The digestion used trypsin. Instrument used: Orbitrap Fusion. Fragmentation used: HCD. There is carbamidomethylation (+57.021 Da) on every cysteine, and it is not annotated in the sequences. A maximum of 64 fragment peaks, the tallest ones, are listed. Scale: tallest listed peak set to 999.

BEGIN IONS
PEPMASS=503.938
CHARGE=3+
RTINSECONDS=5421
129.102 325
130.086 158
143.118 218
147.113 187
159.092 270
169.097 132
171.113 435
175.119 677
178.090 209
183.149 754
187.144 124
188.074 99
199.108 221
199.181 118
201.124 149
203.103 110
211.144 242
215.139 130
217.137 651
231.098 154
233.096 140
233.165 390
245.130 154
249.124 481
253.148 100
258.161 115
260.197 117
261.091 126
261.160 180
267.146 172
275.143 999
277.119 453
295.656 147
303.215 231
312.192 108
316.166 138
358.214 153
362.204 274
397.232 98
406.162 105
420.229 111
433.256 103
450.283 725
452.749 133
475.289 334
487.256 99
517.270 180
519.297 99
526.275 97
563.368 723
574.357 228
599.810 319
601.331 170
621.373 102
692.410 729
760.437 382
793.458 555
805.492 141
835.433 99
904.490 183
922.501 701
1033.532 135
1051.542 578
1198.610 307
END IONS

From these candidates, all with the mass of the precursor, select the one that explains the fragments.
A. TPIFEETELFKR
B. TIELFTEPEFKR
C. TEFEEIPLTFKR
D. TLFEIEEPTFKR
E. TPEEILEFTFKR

TPIFEETELFKR, option A.

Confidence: firm
Peak annotations: a(2) = 171.11 | y(1) = 175.12 | internal-PI-CO = 183.15 | b(2) = 199.11 | internal-ET-CO = 203.10 | internal-PI = 211.14 | internal-ET = 231.10 | internal-IF-CO = 233.17 | internal-FE-CO = 249.12 | internal-IF = 261.16 | internal-FE = 277.12 | y(2) = 303.22 | b(3) = 312.19 | internal-PIF = 358.21 | y(6)^2 = 397.23 | internal-FEE = 406.16 | y(3)-NH3 = 433.26 | y(3) = 450.28 | y(7)-H2O^2 = 452.75 | internal-PIFE = 487.26 | y(8)-H2O^2 = 517.27 | y(8)^2 = 526.28 | y(4) = 563.37 | y(9)^2 = 599.81 | y(5) = 692.41 | y(6) = 793.46 | y(7)-H2O = 904.49 | y(7) = 922.50 | y(8)-H2O = 1033.53 | y(8) = 1051.54 | y(9) = 1198.61
Another precursor seems to contribute: MIWVIGGTK, charge 2, m/z 502.78; its peaks: y(1) = 147.11 | b(2) = 245.13 | y(4) = 362.20 | y(5) = 475.29 | y(6) = 574.36 | y(7) = 760.44